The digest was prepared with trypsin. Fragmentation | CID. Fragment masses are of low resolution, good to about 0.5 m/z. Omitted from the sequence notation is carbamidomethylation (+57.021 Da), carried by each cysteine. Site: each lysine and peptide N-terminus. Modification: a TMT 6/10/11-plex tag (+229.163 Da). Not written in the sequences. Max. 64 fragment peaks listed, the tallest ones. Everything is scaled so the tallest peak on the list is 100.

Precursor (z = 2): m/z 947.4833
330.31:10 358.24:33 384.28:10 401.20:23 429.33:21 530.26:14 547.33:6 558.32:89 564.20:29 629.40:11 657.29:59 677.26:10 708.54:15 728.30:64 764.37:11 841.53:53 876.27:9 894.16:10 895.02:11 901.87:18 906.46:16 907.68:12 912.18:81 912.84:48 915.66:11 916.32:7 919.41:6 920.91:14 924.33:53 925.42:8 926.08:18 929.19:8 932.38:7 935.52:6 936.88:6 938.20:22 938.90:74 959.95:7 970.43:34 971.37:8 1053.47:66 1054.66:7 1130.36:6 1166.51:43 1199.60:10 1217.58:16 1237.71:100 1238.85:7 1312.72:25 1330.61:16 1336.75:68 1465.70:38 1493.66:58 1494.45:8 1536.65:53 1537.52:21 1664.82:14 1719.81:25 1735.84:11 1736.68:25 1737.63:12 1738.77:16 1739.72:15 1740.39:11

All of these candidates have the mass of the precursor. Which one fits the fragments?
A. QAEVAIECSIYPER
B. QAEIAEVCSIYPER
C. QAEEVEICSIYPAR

A fits best. Looking at matched b and y ions, we get 23 for A, 17 for B and 8 for C.

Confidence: 0.99
Peak annotations: {"330.31": "a1", "358.24": "b1", "384.28": "y3-NH3", "401.20": "y3 or a2", "429.33": "b2", "530.26": "a3", "547.33": "y4-NH3", "558.32": "b3", "564.20": "y4", "629.40": "a4", "657.29": "b4", "677.26": "y5", "728.30": "b5", "764.37": "y6", "841.53": "b6", "906.46": "y7-H2O", "924.33": "y7", "925.42": "y7 13C", "970.43": "b7", "971.37": "b7 13C", "1053.47": "y8", "1054.66": "y8 13C", "1130.36": "b8", "1166.51": "y9", "1199.60": "b9-H2O", "1217.58": "b9", "1237.71": "y10", "1238.85": "y10 13C", "1312.72": "b10-H2O", "1330.61": "b10", "1336.75": "y11", "1465.70": "y12", "1493.66": "b11", "1536.65": "y13", "1537.52": "y13 13C", "1719.81": "b13"}